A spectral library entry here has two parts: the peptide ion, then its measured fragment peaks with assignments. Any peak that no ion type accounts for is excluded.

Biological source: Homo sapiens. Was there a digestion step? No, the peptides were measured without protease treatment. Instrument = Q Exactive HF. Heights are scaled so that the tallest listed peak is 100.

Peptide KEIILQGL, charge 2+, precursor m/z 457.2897
    m/z 484.3142 height 100 label b4
    m/z 597.3988 height 91 label b5
    m/z 189.1237 height 71 label y2
    m/z 132.1022 height 47 label y1
    m/z 725.4576 height 41 label b6
    m/z 782.4797 height 39 label b7
    m/z 371.2299 height 38 label b3
    m/z 242.1504 height 27 label LQ internal
    m/z 299.1721 height 26 label y3-H2O
    m/z 569.4038 height 22 label a5
    m/z 240.1348 height 20 label b2-H2O
    m/z 300.1561 height 18 label y3-NH3
    m/z 258.1454 height 17 label b2
    m/z 317.1827 height 15 label y3
    m/z 353.2193 height 15 label b3-H2O
    m/z 765.4536 height 14 label b7-NH3
    m/z 708.4306 height 14 label b6-NH3
    m/z 101.0712 height 13 label imm Q
    m/z 227.1761 height 12 label II internal
    m/z 413.2407 height 8 label y4-NH3
    m/z 199.1808 height 8 label II-CO internal
    m/z 102.0552 height 7 label imm E
    m/z 171.1134 height 7 label y2-H2O
    m/z 466.3035 height 7 label b4-H2O
    m/z 430.2672 height 6 label y4
    m/z 707.4473 height 6 label b6-H2O
    m/z 468.3191 height 6 label IILQ internal
    m/z 356.2185 height 6 label EII internal
    m/z 764.4684 height 6 label b7-H2O
    m/z 697.4648 height 6 label a6
    m/z 355.2353 height 5 label ILQ internal
    m/z 299.2031 height 5 label b5^2
Estimated probability: 99%

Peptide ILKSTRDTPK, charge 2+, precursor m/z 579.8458
    m/z 1158.6873 height 100 label p
    m/z 932.5192 height 22 label y8
    m/z 129.1026 height 21 label y1-H2O
    m/z 1045.6023 height 12 label y9
    m/z 804.4238 height 8 label y7
    m/z 226.1558 height 5 label y2-H2O
    m/z 915.5284 height 4 label b8
    m/z 199.1811 height 3 label a2
    m/z 814.4810 height 3 label b7
    m/z 244.1663 height 3 label y2
    m/z 345.2144 height 2 label y3
    m/z 227.1762 height 1 label b2
    m/z 786.4125 height 1 label y7-H2O
Estimated probability: 99%

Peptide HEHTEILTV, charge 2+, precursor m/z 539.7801
    m/z 747.3447 height 100 label b6
    m/z 860.4290 height 61 label b7
    m/z 634.2601 height 52 label b5
    m/z 943.4660 height 33 label b8-H2O
    m/z 219.1347 height 32 label y2
    m/z 961.4768 height 28 label b8
    m/z 719.3498 height 22 label a6
    m/z 832.4336 height 11 label a7
    m/z 729.3339 height 8 label b6-H2O
    m/z 616.2493 height 7 label b5-H2O
    m/z 842.4183 height 7 label b7-H2O
    m/z 215.1398 height 6 label LT internal
    m/z 118.0866 height 4 label y1
    m/z 201.1240 height 4 label y2-H2O
    m/z 386.1585 height 3 label b3-H2O
    m/z 314.2085 height 3 label y3-H2O
    m/z 267.1095 height 2 label b2
    m/z 197.1290 height 2 label LT-H2O internal
    m/z 203.1033 height 2 label TE-CO internal
    m/z 231.0983 height 2 label TE internal
    m/z 404.1691 height 2 label b3
    m/z 332.2192 height 2 label y3
    m/z 606.2645 height 2 label a5
    m/z 110.0717 height 2 label imm H
    m/z 505.2168 height 2 label b4
    m/z 187.1446 height 2 label LT-CO internal
    m/z 421.7131 height 1 label b7-H2O^2
    m/z 368.1578 height 1 label EHT internal
    m/z 239.1147 height 1 label a2
Estimated probability: 99%